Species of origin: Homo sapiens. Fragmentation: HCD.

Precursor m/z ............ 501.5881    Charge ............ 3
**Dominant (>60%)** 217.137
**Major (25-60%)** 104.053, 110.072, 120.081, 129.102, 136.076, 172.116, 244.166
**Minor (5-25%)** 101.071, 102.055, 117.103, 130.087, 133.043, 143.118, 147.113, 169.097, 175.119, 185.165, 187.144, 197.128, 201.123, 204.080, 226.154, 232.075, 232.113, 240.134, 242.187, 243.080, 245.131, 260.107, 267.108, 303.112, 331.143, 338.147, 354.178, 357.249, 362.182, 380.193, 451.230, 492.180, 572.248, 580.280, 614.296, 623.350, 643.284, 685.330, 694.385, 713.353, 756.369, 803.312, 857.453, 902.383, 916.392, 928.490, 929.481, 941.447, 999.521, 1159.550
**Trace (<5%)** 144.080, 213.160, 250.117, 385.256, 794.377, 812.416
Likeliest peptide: MIVC[Carbamidomethyl]AAYAHELPK 99%
Molecular formula: C67H107N17O18S2
Monoisotopic mass: 1501.7421 Da
Error: +0.2 ppm
Bonds covered: 10 of 12
Protein match: Large ribosomal subunit protein uL18 (RPL5, P46777)
Protein positions: 73-85
Precursor neutral mass: 1501.742 Da
Stretches of unproven order: M1-I2, H9-E10
Assignments: 217.137 a2, 129.102 y1-H2O, 110.072 immonium H, 244.166 y2, 104.053 immonium M, 136.076 immonium Y, 147.113 y1, 245.131 b2, 928.490 y8, 204.080 internal-C[Carbamidomethyl]A-CO, 694.385 y6, 260.107 internal-VC[Carbamidomethyl], 185.165 internal-IV-CO, 999.521 y9, 303.112 internal-C[Carbamidomethyl]AA, 857.453 y7, 130.087 y1-NH3, 580.280 y10++, 232.075 internal-C[Carbamidomethyl]A, 331.143 internal-VC[Carbamidomethyl]A, 623.350 y5, 133.043 immonium C(cam), 451.230 internal-AHEL, 226.154 y2-H2O, 102.055 immonium E, 338.147 internal-AHE, 267.108 internal-HE, 232.113 internal-VC[Carbamidomethyl]-CO, 357.249 y3, 1159.550 y10, 362.182 internal-HEL-H2O, 380.193 internal-HEL, 213.160 internal-IV